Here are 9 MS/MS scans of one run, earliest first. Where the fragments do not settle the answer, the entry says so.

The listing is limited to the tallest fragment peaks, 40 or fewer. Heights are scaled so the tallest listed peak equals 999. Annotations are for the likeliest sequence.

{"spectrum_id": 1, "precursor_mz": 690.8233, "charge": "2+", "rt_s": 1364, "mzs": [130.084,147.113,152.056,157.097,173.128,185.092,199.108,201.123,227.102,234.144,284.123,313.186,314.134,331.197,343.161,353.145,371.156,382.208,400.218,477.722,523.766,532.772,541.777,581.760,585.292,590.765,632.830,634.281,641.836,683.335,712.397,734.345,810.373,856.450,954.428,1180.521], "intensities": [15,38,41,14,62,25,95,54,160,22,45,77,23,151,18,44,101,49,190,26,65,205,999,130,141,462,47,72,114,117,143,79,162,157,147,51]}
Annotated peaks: y1-NH3+ 130.084, y1+ 147.113, internal SP-CO 157.097, a2+ 173.128, internal SP 185.092, internal PE-CO 199.108, b2+ 201.123, internal PE 227.102, y2+ 234.144, internal PEG 284.123, y3-H2O+ 313.186, internal SPE 314.134, y3+ 331.197, internal SPEG 371.156, y4-H3PO4+ 400.218, y9++ 477.722, y11-H3PO4++ 541.777, y11-H2O++ 581.760, y12-H3PO4++ 585.292, y11++ 590.765, y12++ 634.281, parent-H3PO4++ 641.836, y7-H3PO4+ 712.397, y7+ 810.373, y9-H3PO4+ 856.450, y9+ 954.428, y11+ 1180.521
Peptide candidates:
1. LSPEGSPSKS(+79.97)PSK: secure, 98%

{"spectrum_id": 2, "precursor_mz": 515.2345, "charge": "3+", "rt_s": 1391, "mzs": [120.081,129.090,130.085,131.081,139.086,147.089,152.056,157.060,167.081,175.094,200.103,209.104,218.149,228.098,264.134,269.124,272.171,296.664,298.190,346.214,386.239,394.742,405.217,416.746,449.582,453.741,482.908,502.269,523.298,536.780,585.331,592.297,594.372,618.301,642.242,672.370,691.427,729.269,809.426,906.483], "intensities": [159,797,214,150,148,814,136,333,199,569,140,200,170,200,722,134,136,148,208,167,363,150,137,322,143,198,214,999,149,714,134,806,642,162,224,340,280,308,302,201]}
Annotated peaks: y1-NH3+ 130.085, b2-H2O+ 157.060, internal AGA 200.103, y2+ 218.149, b3-H2O+ 228.098, y4+ 386.239, y9++ 405.217, y10++ 453.741, y11++ 502.269, y12-H3PO4++ 536.780, y7+ 585.331, y8+ 672.370, y9+ 809.426, y10+ 906.483
Peptide candidates:
1. SSAQS(+79.97)PPHSAGAPAAK: probable, 85%
2. SS(+79.97)AQSPPHSAGAPAAK: outside chance, 10%
3. S(+79.97)SAQSPPHSAGAPAAK: outside chance, 5%
The site of the modification is ambiguous.

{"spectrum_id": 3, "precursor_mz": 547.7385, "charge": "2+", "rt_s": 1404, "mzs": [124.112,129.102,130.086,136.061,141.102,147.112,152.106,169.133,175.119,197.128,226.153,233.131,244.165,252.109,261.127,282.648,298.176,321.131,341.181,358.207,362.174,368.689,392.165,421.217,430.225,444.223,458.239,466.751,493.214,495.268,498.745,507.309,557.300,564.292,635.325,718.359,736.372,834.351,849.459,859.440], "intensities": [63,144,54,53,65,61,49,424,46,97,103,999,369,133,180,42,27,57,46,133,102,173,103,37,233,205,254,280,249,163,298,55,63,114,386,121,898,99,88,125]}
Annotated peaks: y1-H2O+ 129.102, y1-NH3+ 130.086, y1+ 147.112, b2-CH4SO+ 197.128, y2-H2O+ 226.153, a2+ 233.131, y2+ 244.165, internal HN 252.109, b2+ 261.127, y5-H3PO4++ 282.648, b3-CH4SO+ 298.176, y3-NH3+ 341.181, y3+ 358.207, b3+ 362.174, y7-H3PO4++ 368.689, y4+ 495.268, parent-H3PO4++ 498.745, y5-H3PO4+ 564.292, y6-H3PO4+ 635.325, y7-H3PO4+ 736.372, y7+ 834.351, y8-H3PO4+ 849.459
Peptide candidates:
1. M(+15.99)ITAS(+79.97)HNPK: secure, 99%

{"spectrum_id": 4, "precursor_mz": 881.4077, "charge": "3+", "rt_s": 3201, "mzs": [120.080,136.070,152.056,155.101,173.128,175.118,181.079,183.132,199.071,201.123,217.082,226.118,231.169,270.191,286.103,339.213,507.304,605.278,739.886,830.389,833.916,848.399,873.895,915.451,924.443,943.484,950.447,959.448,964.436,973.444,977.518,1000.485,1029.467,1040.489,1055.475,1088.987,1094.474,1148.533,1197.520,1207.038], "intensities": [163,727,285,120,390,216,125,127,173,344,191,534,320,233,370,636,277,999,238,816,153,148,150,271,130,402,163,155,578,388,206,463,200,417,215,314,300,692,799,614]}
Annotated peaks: internal SL-CO 173.128, internal SE-H2O 199.071, internal SL 201.123, internal SE 217.082, internal PQ 226.118, y2+ 231.169, b2+ 270.191, b3-H3PO4+ 339.213, b5-H3PO4+ 507.304, b5+ 605.278, b7+ 830.389, b16++ 848.399, b18-H3PO4++ 924.443, b8+ 943.484, b18-H2O++ 964.436, b18++ 973.444, b9+ 1000.485, b22-H2O++ 1197.520
Peptide candidates:
1. RLS(+79.97)PAPQLGPSSDAHTSYYSESLV: probable, 90%

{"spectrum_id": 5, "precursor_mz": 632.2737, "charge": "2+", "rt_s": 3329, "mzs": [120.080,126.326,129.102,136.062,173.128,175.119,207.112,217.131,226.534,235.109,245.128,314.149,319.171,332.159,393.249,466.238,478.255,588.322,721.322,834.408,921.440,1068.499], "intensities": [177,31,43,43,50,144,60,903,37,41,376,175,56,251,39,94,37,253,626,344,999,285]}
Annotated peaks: imm. F 120.080, y1+ 175.119, internal FS-CO 207.112, a2+ 217.131, internal FS 235.109, b2+ 245.128, b3-H2O+ 314.149, y3+ 319.171, b3+ 332.159, y4+ 466.238, y7-H3PO4+ 721.322, y8-H3PO4+ 834.408, y9-H3PO4+ 921.440, y10-H3PO4+ 1068.499
Peptide candidates:
1. PFSLGES(+79.97)FGSR: secure, 98%

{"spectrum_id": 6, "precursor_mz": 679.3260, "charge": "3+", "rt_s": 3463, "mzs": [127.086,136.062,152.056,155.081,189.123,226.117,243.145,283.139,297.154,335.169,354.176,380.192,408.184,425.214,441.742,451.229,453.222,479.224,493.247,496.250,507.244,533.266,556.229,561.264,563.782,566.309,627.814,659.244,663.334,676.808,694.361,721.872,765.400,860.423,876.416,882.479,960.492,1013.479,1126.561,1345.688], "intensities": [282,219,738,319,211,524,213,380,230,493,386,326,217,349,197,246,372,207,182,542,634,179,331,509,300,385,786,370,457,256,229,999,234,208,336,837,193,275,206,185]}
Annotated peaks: a2+ 127.086, b2+ 155.081, y2+ 189.123, b3+ 283.139, internal PQA 297.154, b4+ 354.176, b5-NH3+ 408.184, b5+ 425.214, y8++ 441.742, internal PFAH 453.222, b6-NH3+ 479.224, b6+ 496.250, internal PFAHI 566.309, internal PPAS(+79.97)PE 659.244, internal PFAHIQ 694.361, y14-H3PO4++ 721.872, y8+ 882.479, y13-H3PO4+ 1345.688
Peptide candidates:
1. GPQAAAPPAS(+79.97)PEPFAHIQAV: probable, 90%

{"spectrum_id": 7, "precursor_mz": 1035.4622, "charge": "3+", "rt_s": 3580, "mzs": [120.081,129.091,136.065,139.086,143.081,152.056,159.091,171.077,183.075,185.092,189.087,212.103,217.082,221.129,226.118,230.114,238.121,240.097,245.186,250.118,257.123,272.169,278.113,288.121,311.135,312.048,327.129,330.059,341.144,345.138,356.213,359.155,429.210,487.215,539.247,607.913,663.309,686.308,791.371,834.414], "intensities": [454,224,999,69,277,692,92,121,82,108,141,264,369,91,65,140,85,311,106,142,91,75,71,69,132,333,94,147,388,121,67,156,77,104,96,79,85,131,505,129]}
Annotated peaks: imm. F 120.081, b2+ 143.081, b3-H2O+ 212.103, b3+ 230.114, y2+ 245.186, internal ASE 288.121, internal SEQ-H2O 327.129, b4-H2O+ 341.144, internal SEQ 345.138, b4+ 359.155, internal PPFS 429.210, b5+ 487.215, internal PPFSYA 663.309, b7+ 686.308
Peptide candidates:
1. AASEQQADTSGGDS(+79.97)PKDESKPPFSYAQLI: outside chance, 20%
2. AASEQQADTSGGDSPKDESKPPFSY(+79.97)AQLI: outside chance, 10%
3. AASEQQADTSGGDSPKDES(+79.97)KPPFSYAQLI: outside chance, 10%
4. AASEQQADTSGGDSPKDESKPPFS(+79.97)YAQLI: outside chance, 10%
The site of the modification is ambiguous.

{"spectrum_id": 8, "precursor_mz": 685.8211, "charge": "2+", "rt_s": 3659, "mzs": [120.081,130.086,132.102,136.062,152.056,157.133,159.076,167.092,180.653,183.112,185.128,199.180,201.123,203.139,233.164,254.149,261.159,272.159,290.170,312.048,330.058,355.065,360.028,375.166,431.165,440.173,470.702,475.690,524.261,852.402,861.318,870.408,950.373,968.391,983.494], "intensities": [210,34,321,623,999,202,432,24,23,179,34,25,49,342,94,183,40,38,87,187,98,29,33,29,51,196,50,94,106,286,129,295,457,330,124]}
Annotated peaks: imm. F 120.081, y1+ 132.102, internal SA 159.076, internal LS-H2O 183.112, y2-H2O+ 185.128, internal LS 201.123, y2+ 203.139, a2+ 233.164, b2+ 261.159, y3-H2O+ 272.159, y3+ 290.170, b8-H2O++ 440.173, b9-H2O++ 475.690, b5-H3PO4+ 524.261, b9-H3PO4+ 870.408, b9-H2O+ 950.373, b9+ 968.391, b10-H3PO4+ 983.494
Peptide candidates:
1. LFGHS(+79.97)STSALSAI: uncertain, 60%
2. LFGHSS(+79.97)TSALSAI: outside chance, 25%
3. LFGHSST(+79.97)SALSAI: outside chance, 10%
The site of the modification is ambiguous.

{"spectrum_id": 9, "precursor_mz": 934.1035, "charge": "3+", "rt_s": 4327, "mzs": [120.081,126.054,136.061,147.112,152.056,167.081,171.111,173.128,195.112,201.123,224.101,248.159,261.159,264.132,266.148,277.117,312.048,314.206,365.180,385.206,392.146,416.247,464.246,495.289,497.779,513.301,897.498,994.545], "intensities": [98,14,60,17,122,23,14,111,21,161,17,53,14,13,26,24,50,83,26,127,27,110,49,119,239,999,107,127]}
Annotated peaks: imm. F 120.081, y1+ 147.112, a2+ 173.128, internal PP 195.112, b2+ 201.123, y2+ 248.159, internal LF 261.159, internal PPA 266.148, internal FE 277.117, b3+ 314.206, internal PTSV 385.206, y4+ 416.247, y5-H2O+ 495.289, y10++ 497.779, y5+ 513.301, y9+ 897.498, y10+ 994.545
Peptide candidates:
1. SLLFEDDVDSGGSLFGS(+79.97)PPTSVPPATK: uncertain, 60%
2. SLLFEDDVDSGGS(+79.97)LFGSPPTSVPPATK: outside chance, 15%
3. SLLFEDDVDS(+79.97)GGSLFGSPPTSVPPATK: outside chance, 10%
The site of the modification is ambiguous.

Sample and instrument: The biological source of the sample is Homo sapiens. Sample conditions: material: cancer cell line. enzyme=trypsin. The experiment used Q Exactive Plus as its mass spectrometer.